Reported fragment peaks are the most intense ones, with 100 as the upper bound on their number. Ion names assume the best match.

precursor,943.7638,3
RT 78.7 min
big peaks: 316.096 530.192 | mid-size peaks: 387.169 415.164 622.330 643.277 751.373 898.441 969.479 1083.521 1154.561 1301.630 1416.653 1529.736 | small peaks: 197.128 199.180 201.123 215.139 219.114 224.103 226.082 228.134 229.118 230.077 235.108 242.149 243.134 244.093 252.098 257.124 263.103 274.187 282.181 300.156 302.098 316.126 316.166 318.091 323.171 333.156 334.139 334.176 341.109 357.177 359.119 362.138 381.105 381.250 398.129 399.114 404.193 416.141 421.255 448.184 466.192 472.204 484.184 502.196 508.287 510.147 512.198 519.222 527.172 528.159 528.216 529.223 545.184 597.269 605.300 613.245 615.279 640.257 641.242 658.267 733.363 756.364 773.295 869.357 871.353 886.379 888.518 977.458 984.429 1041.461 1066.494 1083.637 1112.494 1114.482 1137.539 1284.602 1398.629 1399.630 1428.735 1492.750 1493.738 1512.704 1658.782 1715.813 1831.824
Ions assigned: y(2) +VR at 274.19 | y(3) +F at 421.26 | y(4) +S at 508.29 | y(5) +N at 622.33 | y(6) +E at 751.37 | y(7) +F at 898.44 | y(8) +A at 969.48 | y(9) +N at 1083.52 | y(10) +A at 1154.56 | y(11) +F at 1301.63 | y(12) +D at 1416.65 | y(13) +I at 1529.74 | y(14) +E at 1658.78 | y(15) +G at 1715.81 | b(3) +(pyro)-QGM(ox) at 316.10 | b(4) +V at 415.16 | b(5) +D at 530.19 | b(6) +I at 643.28 | b(7) +L at 756.36 | b(10) +END at 1114.48 | y(5)-NH3 at 605.30 | y(6)-H2O at 733.36 | y(9)-NH3 at 1066.49 | y(10)-NH3 at 1137.54 | y(11)-NH3 at 1284.60 | y(12)-NH3 at 1399.63 | y(13)-NH3 at 1512.70 | b(3)-CH4SO at 252.10 | b(5)-CH4SO at 466.19 | a(4) at 387.17 | a(5) at 502.20 | a(6) at 615.28 | internal DI-CO at 201.12 | internal LE-CO at 215.14 | internal FA at 219.11 | internal EN-H2O at 226.08 | internal DI at 229.12 | internal ND at 230.08 | internal SF at 235.11 | internal LE at 243.13 | internal EN at 244.09 | internal ANA at 257.12 | internal DF at 263.10 | internal GEI at 300.16 | internal DGE at 302.10 | internal SFV-H2O at 316.17 | internal FAN at 333.16 | internal DFA at 334.14 | internal SFV at 334.18 | internal END-H2O at 341.11 | internal LEN at 357.18 | internal END at 359.12 | internal M(ox)VD at 362.14 | internal FANA at 404.19 | internal ENDG at 416.14 | internal DFAN at 448.18 | internal LEND at 472.20
Best candidate: (pyro)-QGM(ox)VDILENDGEIDFANAFENSFVR - 99%
Modified residues: cyclisation to pyroglutamate on the N-terminus and oxidation on M3 | Formula: C123H181N31O44S | Calculated mass: 2828.2599 Da | Bonds covered: 19 of 24 | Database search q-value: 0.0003 | Taxon: Acetivibrio thermocellus | Measured neutral mass: 2828.270 Da | Order not fixed by the main ion series: Q1-M3, E8-D10, V24-R25

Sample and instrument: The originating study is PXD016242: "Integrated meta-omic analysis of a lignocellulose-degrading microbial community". Sample details: organism: SEM1b microbial consortium (Ruminiclostridium thermocellum, Coprothermobacter proteolyticus, Methanothermobacter thermautotrophicus and others); material: cells from culture; medium: spruce cellulose medium; time: 23 h. Enzyme used for proteolysis: trypsin. Note that the data were acquired on Q Exactive with HCD fragmentation.